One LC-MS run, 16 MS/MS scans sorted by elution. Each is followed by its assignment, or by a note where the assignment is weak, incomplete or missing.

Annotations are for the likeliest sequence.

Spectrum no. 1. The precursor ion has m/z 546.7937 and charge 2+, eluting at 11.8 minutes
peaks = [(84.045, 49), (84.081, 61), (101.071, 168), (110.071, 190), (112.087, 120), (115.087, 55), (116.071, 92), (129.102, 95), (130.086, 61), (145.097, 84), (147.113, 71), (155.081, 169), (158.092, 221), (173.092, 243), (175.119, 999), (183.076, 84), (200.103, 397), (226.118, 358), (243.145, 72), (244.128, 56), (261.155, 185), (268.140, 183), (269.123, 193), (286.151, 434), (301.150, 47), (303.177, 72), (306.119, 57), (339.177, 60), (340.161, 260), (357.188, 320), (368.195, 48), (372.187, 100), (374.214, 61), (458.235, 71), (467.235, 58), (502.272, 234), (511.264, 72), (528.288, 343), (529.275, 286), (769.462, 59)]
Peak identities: {"y1": 147.113, "y8": 769.462, "y1-H2O": 129.102, "y1-NH3": 130.086, "y10-H2O^2": 502.272, "b3-H2O": 306.119, "Imm-Q-NH3": 84.045, "Imm-K-NH3": 84.081, "Imm-Q": 101.071, "Imm-H": 110.071}
Peptide call: ADHPQAALAAK
Est. probability: 60%
Next best: none found
Measured neutral mass: 1091.573 Da

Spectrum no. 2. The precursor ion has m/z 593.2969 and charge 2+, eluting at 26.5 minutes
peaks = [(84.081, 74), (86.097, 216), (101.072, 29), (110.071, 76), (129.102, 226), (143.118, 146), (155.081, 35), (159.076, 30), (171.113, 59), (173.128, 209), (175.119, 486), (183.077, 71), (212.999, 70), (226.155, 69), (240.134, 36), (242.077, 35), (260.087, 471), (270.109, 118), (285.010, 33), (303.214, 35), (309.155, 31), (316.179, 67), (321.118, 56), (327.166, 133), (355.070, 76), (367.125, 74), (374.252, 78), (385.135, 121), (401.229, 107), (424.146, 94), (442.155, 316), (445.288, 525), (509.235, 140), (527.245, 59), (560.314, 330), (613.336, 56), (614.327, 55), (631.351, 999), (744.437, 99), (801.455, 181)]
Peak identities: {"y1": 175.119, "y2": 303.214, "y3": 374.252, "y4": 445.288, "y5": 560.314, "y6": 631.351, "y6^2": 316.179, "y7": 744.437, "y8": 801.455, "y8^2": 401.229, "b2": 183.077, "b3": 270.109, "b4": 385.135, "b5": 442.155, "y6-H2O": 613.336, "y6-NH3": 614.327, "b4-H2O": 367.125, "b5-H2O": 424.146, "a2": 155.081, "GI-CO internal": 143.118, "AS internal": 159.076, "GI internal": 171.113, "SDG-H2O internal": 242.077, "SDG internal": 260.087, "Imm-K-NH3": 84.081, "Imm-L/I": 86.097, "Imm-Q": 101.072}
Peptide call: [-17.0265]-QASDGIADAAKR
Est. probability: 99%
Next best: none found
Mods: cyclisation to pyroglutamate on the N-terminus | Monoisotopic mass: 1184.5786 Da | Share of listed intensity explained: 80% | Measured neutral mass: 1184.579 Da

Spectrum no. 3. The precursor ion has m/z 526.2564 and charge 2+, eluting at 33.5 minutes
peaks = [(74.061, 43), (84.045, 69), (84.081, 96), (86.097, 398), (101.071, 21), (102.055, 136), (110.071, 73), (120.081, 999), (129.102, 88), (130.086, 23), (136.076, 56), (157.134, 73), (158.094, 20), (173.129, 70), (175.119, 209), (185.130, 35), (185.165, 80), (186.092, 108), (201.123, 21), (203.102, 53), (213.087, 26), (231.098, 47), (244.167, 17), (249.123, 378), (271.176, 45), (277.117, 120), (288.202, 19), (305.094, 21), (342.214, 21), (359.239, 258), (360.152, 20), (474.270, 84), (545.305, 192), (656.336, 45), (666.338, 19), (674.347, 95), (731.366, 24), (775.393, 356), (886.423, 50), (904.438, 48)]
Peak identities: {"y1": 175.119, "y2": 288.202, "y3": 359.239, "y4": 474.270, "y5": 545.305, "y6": 674.347, "y7": 775.393, "y8": 904.438, "b2": 277.117, "y1-NH3": 158.094, "y2-NH3": 271.176, "y3-NH3": 342.214, "y6-H2O": 656.336, "y8-H2O": 886.423, "b3-H2O": 360.152, "a2": 249.123, "AI-CO internal": 157.134, "AI internal": 185.130, "ET-CO internal": 203.102, "ET-H2O internal": 213.087, "ET internal": 231.098, "Imm-T": 74.061, "Imm-E-H2O": 84.045, "Imm-L/I": 86.097, "Imm-E": 102.055, "Imm-F": 120.081}
Peptide call: FETEADAIR
Est. probability: 99%
Next best: none found
Mods: none | Monoisotopic mass: 1050.4982 Da | Share of listed intensity explained: 84% | Measured neutral mass: 1050.498 Da

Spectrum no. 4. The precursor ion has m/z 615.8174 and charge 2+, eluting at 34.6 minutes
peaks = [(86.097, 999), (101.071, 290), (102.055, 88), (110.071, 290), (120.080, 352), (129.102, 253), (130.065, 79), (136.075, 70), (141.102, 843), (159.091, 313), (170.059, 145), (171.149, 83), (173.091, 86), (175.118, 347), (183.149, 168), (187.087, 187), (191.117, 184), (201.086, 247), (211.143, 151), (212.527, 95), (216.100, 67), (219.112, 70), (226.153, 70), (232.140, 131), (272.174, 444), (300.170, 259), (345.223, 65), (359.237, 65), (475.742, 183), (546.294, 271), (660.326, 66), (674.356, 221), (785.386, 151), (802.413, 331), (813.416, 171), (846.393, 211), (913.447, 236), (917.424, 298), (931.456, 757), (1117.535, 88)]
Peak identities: {"y1": 175.118, "y2": 232.140, "y3": 345.223, "y5": 546.294, "y6": 674.356, "y7": 802.413, "y8": 931.456, "y9": 1117.535, "b2": 300.170, "y7-NH3": 785.386, "y8-H2O": 913.447, "a2": 272.174, "Imm-L/I": 86.097, "Imm-Q": 101.071, "Imm-E": 102.055, "Imm-W": 159.091}
Peptide call: IWEQQSNLGR
Est. probability: 99%
Next best: none found
Mods: none | Monoisotopic mass: 1229.6153 Da | Share of listed intensity explained: 53% | Measured neutral mass: 1229.620 Da

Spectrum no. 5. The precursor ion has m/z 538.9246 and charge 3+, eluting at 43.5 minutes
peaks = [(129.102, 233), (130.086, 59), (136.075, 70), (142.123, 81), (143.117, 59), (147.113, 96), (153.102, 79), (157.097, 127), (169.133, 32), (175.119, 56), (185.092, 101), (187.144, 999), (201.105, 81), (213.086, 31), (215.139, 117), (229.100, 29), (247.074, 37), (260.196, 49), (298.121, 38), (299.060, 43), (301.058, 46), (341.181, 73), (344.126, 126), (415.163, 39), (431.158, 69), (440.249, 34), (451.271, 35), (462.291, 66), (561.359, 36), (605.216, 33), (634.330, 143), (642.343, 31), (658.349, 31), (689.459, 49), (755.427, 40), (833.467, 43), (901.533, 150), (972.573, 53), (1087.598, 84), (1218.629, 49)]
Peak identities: {"y1": 175.119, "y5": 634.330, "y7": 833.467, "b6-CH4SO": 605.216, "Imm-Y": 136.075}
Peptide call: M[+15.9949]GADDYIAKPFSQR
Est. probability: 60%
Next best: none found
Measured neutral mass: 1613.752 Da

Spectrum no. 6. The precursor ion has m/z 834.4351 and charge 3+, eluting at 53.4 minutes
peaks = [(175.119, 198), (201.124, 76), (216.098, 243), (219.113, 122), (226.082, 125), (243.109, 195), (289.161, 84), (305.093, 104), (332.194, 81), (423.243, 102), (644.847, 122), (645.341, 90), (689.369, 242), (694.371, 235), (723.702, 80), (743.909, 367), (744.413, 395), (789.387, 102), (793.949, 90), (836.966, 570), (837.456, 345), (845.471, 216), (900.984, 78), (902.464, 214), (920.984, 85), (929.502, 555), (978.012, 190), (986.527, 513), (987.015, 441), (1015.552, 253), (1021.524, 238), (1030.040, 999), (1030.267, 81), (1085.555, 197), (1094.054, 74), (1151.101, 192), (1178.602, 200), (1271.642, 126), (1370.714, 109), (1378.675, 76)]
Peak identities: {"y1": 175.119, "y3": 289.161, "y7": 689.369, "y8": 845.471, "y8^2": 423.243, "y12^2": 644.847, "y13^2": 694.371, "y14^2": 743.909, "y16^2": 836.966, "y17^2": 900.984, "y18^2": 929.502, "y19^2": 986.527, "y20^2": 1030.040, "y21^2": 1094.054, "y22^2": 1151.101, "b2": 201.124, "y12-NH3": 1271.642, "y13-NH3": 1370.714, "y18-NH3^2": 920.984, "y19-NH3^2": 978.012, "y20-NH3^2": 1021.524, "y21-NH3^2": 1085.555, "TN internal": 216.098, "NQ internal": 243.109, "y14^2+i": 744.413}
Peptide call: VTNQSNGQSVVVTINDRGPFVGGR
Est. probability: 99%
Next best: none found
Mods: none | Monoisotopic mass: 2500.2782 Da | Share of listed intensity explained: 73% | Measured neutral mass: 2500.283 Da

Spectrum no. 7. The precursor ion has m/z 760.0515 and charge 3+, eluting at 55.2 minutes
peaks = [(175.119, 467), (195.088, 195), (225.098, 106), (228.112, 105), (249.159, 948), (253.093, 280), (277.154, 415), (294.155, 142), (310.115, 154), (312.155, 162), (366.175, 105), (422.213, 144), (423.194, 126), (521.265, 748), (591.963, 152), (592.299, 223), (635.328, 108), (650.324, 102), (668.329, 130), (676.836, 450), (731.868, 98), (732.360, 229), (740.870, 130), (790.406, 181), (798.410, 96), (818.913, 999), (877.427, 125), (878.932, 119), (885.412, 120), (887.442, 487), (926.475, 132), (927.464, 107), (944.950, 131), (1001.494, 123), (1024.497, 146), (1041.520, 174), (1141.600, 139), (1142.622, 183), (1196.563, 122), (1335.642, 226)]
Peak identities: {"y1": 175.119, "y8": 1041.520, "y8^2": 521.265, "y11^2": 676.836, "y12^2": 740.870, "y13^2": 790.406, "y14^2": 818.913, "y15^2": 887.442, "y16^2": 944.950, "y17^2": 1001.494, "b2": 277.154, "b7": 798.410, "b8": 926.475, "y5-NH3": 635.328, "y7-NH3": 877.427, "y8-NH3": 1024.497, "y11-NH3": 1335.642, "y11-NH3^2": 668.329, "y12-H2O^2": 731.868, "y12-NH3^2": 732.360, "y15-NH3^2": 878.932, "a2": 249.159, "HG internal": 195.088, "DH-CO internal": 225.098, "DH internal": 253.093, "HGV internal": 294.155, "DHG internal": 310.115, "PVD internal": 312.155, "LDH internal": 366.175, "HGVQ internal": 422.213}
Peptide call: YLLDHGVQPVDFNQYGTRR
Est. probability: 99%
Next best: none found
Mods: none | Monoisotopic mass: 2277.1291 Da | Share of listed intensity explained: 85% | Measured neutral mass: 2277.133 Da

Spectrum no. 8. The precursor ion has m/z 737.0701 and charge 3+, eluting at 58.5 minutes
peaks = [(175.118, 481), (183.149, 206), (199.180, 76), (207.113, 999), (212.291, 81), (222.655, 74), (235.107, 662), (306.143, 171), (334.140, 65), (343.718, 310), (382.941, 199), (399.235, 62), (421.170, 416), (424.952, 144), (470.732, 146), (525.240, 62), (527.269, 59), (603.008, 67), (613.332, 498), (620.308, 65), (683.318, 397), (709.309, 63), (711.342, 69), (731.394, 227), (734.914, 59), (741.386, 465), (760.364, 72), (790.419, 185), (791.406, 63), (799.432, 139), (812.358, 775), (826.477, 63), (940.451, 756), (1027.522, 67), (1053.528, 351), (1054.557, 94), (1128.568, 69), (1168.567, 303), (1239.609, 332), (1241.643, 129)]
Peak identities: {"y1": 175.118, "y3^2": 222.655, "y5^2": 343.718, "y12^2": 734.914, "b3": 399.235, "b5": 613.332, "b6": 741.386, "y8-NH3": 1027.522, "y9-NH3": 1128.568, "y10-NH3": 1241.643, "y13-NH3^2": 790.419, "p-NH3^3": 731.394}
Peptide call: RLEVDQPILTNEDLERIR
Est. probability: 90%
Next best: none found
Mods: none | Monoisotopic mass: 2208.1862 Da | Share of listed intensity explained: 28% | Measured neutral mass: 2208.188 Da

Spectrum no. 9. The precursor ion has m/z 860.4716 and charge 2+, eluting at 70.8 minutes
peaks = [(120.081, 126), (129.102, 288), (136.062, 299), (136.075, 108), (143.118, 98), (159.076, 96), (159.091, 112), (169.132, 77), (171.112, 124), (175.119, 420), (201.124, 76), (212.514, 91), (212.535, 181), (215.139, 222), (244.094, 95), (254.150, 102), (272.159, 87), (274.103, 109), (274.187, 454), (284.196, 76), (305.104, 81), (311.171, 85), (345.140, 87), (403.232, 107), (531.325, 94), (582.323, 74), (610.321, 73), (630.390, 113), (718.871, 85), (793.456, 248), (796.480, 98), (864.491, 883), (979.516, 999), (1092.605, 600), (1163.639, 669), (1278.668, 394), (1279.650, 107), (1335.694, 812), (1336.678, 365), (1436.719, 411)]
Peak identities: {"y1": 175.119, "y2": 274.187, "y8": 979.516, "y9": 1092.605, "y10": 1163.639, "y10^2": 582.323, "y11": 1278.668, "y12": 1335.694, "y13": 1436.719, "y13^2": 718.871, "b2": 171.112, "b3": 284.196, "b7-H2O": 610.321, "a2": 143.118, "TG internal": 159.076, "LT internal": 215.139, "GDA internal": 244.094, "GLT-H2O internal": 254.150, "GLT internal": 272.159, "TGD internal": 274.103, "TGDA internal": 345.140, "Imm-Y": 136.075}
Peptide call: LGLTGDALEAYVKDVR
Est. probability: 99%
Next best: none found
Mods: none | Monoisotopic mass: 1718.9203 Da | Share of listed intensity explained: 64% | Measured neutral mass: 1718.929 Da

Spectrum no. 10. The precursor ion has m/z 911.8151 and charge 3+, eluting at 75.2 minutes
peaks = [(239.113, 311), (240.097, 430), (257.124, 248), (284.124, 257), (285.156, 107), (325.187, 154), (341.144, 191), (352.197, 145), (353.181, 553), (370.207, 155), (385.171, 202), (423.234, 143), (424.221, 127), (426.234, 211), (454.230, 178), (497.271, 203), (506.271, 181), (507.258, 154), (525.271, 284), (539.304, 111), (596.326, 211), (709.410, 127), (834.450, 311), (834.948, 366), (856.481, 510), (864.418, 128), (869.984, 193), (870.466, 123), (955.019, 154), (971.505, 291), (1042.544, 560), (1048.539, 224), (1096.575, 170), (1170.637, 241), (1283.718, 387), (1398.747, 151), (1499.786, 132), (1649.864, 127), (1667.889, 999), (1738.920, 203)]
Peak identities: {"y4": 539.304, "y5": 596.326, "y6": 709.410, "y7": 856.481, "y8": 971.505, "y9": 1042.544, "y10": 1170.637, "y11": 1283.718, "y12": 1398.747, "y13": 1499.786, "y15": 1667.889, "y15^2": 834.450, "y16": 1738.920, "y18^2": 955.019, "b2": 257.124, "b3": 370.207, "y15-H2O": 1649.864, "b2-H2O": 239.113, "b2-NH3": 240.097, "b3-H2O": 352.197, "b3-NH3": 353.181, "b4-H2O": 423.234, "b4-NH3": 424.221, "b9-H2O": 864.418, "b11-H2O": 1048.539, "APTD internal": 385.171, "y15^2+i": 834.948}
Peptide call: QQLAAPTDGLAPATDLKADFLGHLNR
Est. probability: 99%
Next best: none found
Mods: none | Monoisotopic mass: 2732.4246 Da | Share of listed intensity explained: 76% | Measured neutral mass: 2732.423 Da

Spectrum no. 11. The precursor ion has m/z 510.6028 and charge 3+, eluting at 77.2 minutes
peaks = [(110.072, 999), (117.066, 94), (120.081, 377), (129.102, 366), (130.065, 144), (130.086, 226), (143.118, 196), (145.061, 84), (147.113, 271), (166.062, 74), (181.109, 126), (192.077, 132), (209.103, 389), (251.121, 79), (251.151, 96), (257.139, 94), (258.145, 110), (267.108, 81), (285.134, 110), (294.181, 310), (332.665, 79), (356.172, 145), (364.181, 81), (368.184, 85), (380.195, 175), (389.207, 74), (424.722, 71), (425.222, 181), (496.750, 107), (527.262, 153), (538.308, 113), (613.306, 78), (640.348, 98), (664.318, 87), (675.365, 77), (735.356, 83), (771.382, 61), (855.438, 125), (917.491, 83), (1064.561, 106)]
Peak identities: {"y1": 147.113, "y2": 294.181, "y3": 425.222, "y4": 538.308, "y5": 675.365, "y7": 917.491, "y8": 1064.561, "b2": 145.061, "b3": 258.145, "b6": 613.306, "b8": 855.438, "b9^2": 496.750, "y1-H2O": 129.102, "y1-NH3": 130.086, "a2": 117.066, "AH-CO internal": 181.109, "AH internal": 209.103, "HL internal": 251.151, "HF-CO internal": 257.139, "EH internal": 267.108, "HF internal": 285.134, "AHF internal": 356.172, "LEH internal": 380.195, "HFLE internal": 527.262, "Imm-H": 110.072, "Imm-F": 120.081}
Peptide call: SGIAHFLEHLMFK
Est. probability: 99%
Next best: none found
Mods: none | Monoisotopic mass: 1528.7861 Da | Share of listed intensity explained: 79% | Measured neutral mass: 1528.787 Da

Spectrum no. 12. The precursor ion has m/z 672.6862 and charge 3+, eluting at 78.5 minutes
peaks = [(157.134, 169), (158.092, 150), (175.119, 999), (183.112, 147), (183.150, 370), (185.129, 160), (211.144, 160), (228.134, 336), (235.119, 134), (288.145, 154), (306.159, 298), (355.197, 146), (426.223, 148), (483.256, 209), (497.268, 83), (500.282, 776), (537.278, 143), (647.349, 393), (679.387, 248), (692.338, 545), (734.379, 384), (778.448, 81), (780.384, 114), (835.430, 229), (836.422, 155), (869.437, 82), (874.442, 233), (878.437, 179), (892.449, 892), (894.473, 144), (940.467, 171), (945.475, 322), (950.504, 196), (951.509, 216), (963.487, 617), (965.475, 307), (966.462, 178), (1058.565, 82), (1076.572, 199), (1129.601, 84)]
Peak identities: {"y1": 175.119, "y4": 500.282, "y5": 647.349, "y6": 734.379, "y7": 835.430, "y8": 892.449, "y9": 963.487, "y10": 1076.572, "b2": 228.134, "b9": 869.437, "b10": 940.467, "y1-NH3": 158.092, "y4-NH3": 483.256, "y8-H2O": 874.442, "y9-H2O": 945.475, "y10-H2O": 1058.565, "y11-H2O": 1129.601, "b8-H2O": 780.384, "AL-CO internal": 157.134, "PL-CO internal": 183.150, "AL internal": 185.129, "PL internal": 211.144, "SPLG internal": 355.197, "PLGSAA internal": 497.268}
Peptide call: LNESPLGSAALAGTSFPIDR
Est. probability: 99%
Next best: none found
Mods: none | Monoisotopic mass: 2015.0324 Da | Share of listed intensity explained: 69% | Measured neutral mass: 2015.037 Da

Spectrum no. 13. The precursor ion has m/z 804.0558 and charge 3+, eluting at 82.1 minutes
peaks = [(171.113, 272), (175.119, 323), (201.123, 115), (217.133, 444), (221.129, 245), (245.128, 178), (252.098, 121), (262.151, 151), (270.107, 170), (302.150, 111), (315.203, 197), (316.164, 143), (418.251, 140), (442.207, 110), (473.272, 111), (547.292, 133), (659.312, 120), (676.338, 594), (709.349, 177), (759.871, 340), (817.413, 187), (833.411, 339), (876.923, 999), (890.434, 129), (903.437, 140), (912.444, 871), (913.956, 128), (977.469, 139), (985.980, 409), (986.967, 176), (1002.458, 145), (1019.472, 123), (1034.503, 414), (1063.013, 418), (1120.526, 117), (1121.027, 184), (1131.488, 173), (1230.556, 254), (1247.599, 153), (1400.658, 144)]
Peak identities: {"y1": 175.119, "y2": 262.151, "y3": 418.251, "y4": 547.292, "y5": 676.338, "y7": 890.434, "y8": 1019.472, "y12^2": 709.349, "y13^2": 759.871, "y14^2": 833.411, "y15^2": 876.923, "y16^2": 912.444, "y17^2": 985.980, "y18^2": 1034.503, "y19^2": 1063.013, "y20^2": 1120.526, "b2": 171.113, "y5-NH3": 659.312, "y8-NH3": 1002.458, "y9-NH3": 1131.488, "y10-NH3": 1230.556, "y12-NH3": 1400.658, "y16-H2O^2": 903.437, "y17-NH3^2": 977.469, "PF-CO internal": 217.133, "PF internal": 245.128, "DGP internal": 270.107, "GPF internal": 302.150, "PFA internal": 316.164, "y20^2+i": 1121.027}
Peptide call: VADGPFASFTGIVEEVDEERSR
Est. probability: 99%
Next best: none found
Mods: none | Monoisotopic mass: 2409.1448 Da | Share of listed intensity explained: 84% | Measured neutral mass: 2409.146 Da

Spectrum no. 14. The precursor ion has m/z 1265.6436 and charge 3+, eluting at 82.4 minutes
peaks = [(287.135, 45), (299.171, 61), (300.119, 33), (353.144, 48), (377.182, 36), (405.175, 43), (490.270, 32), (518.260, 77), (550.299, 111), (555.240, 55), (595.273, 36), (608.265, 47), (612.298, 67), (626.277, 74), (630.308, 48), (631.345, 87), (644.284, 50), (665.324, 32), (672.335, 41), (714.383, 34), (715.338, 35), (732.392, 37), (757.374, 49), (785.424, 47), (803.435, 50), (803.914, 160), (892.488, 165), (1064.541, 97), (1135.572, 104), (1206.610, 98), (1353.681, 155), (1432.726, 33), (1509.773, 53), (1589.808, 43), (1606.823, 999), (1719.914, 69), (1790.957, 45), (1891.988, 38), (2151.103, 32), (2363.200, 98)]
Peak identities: {"y4": 550.299, "y5": 665.324, "y7": 892.488, "y9": 1064.541, "y10": 1135.572, "y11": 1206.610, "y12": 1353.681, "y14": 1509.773, "y15": 1606.823, "y15^2": 803.914, "y16": 1719.914, "y17": 1790.957, "y18": 1891.988, "y21": 2151.103, "y23": 2363.200, "b3": 299.171, "b6": 630.308, "b14": 1432.726, "y15-NH3": 1589.808, "b6-H2O": 612.298, "PDS internal": 300.119, "PSGY internal": 405.175, "PSGYL internal": 518.260, "PSGYLI internal": 631.345}
Peptide call: GQLETTPSGYLITAPDSTATAIPGVFAAGDVKDEVFR
Est. probability: 90%
Next best: none found
Mods: none | Monoisotopic mass: 3793.9050 Da | Share of listed intensity explained: 79% | Measured neutral mass: 3793.909 Da

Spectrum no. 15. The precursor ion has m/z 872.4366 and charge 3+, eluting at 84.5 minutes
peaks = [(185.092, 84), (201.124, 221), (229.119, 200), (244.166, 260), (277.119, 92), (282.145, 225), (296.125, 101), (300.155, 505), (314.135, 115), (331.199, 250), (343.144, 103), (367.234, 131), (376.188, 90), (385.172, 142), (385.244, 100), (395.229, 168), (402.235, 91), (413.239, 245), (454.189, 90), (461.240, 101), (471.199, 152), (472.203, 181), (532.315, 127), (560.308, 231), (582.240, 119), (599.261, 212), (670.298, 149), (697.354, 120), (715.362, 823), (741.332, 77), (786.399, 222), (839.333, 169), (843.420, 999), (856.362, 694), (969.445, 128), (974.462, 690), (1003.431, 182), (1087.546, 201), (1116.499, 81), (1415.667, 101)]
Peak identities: {"y3": 331.199, "y4": 402.235, "y7": 715.362, "y8": 786.399, "y9": 843.420, "y10": 974.462, "y11": 1087.546, "b2": 229.119, "b3": 300.155, "b4": 413.239, "b5": 560.308, "b13": 1415.667, "y7-H2O": 697.354, "b3-H2O": 282.145, "b4-H2O": 395.229, "a2": 201.124, "a4": 385.244, "a5": 532.315, "PS internal": 185.092, "PSE-H2O internal": 296.125, "PSE internal": 314.135, "PMN internal": 343.144, "APSE internal": 385.172, "PMNQ internal": 471.199, "PMNQQ internal": 599.261, "PMNQQA internal": 670.298}
Peptide call: EVALFPMNQQAADLLMGAPSEAAP[+15.9949]K
Est. probability: 90%
Next best: EVALFPMNQQAADLLMGAP[+15.9949]SEAAPK (confidence 5%)
Mods: oxidation on P24 | Monoisotopic mass: 2614.2771 Da | Share of listed intensity explained: 73% | Measured neutral mass: 2614.288 Da

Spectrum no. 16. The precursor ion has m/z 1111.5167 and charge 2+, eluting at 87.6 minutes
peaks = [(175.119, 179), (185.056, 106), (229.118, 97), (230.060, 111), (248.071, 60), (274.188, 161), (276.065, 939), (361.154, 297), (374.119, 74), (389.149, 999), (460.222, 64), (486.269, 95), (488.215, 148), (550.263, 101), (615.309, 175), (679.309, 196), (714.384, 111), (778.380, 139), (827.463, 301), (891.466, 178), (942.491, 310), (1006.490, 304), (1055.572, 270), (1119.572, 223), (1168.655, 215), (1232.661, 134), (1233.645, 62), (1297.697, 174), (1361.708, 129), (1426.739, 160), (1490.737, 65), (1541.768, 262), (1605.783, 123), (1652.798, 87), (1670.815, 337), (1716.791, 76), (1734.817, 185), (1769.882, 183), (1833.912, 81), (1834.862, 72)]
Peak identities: {"y1": 175.119, "y2": 274.188, "y4": 550.263, "y5": 679.309, "y6": 778.380, "y7": 891.466, "y8": 1006.490, "y9": 1119.572, "y10": 1232.661, "y11": 1361.708, "y12": 1490.737, "y13": 1605.783, "y14": 1734.817, "y15": 1833.912, "b2": 276.065, "b3": 389.149, "b4": 488.215, "y4-CH4SO": 486.269, "y5-CH4SO": 615.309, "y6-CH4SO": 714.384, "y7-CH4SO": 827.463, "y8-CH4SO": 942.491, "y9-CH4SO": 1055.572, "y10-CH4SO": 1168.655, "y11-CH4SO": 1297.697, "y12-CH4SO": 1426.739, "y13-CH4SO": 1541.768, "y14-CH4SO": 1670.815, "y14-H2O": 1716.791, "y15-CH4SO": 1769.882, "a2": 248.071, "a3": 361.154, "a4": 460.222, "DI internal": 229.118, "EDE internal": 374.119}
Peptide call: C[+57.0215]DIVEDEELLDLVEM[+15.9949]EVR
Est. probability: 99%
Next best: none found
Mods: carbamidomethylation on C1 and oxidation on M15 | Monoisotopic mass: 2221.0130 Da | Share of listed intensity explained: 95% | Measured neutral mass: 2221.019 Da

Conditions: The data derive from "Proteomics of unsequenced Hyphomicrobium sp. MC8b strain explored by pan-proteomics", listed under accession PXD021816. Organism: Hyphomicrobium sp. MC8b. Sample conditions: strain: MC8b; material: cells; medium: mineral minimal medium; time: exponential phase; genome: PRJEB40967. Enzyme used for proteolysis: trypsin. Instrument | Q Exactive HF.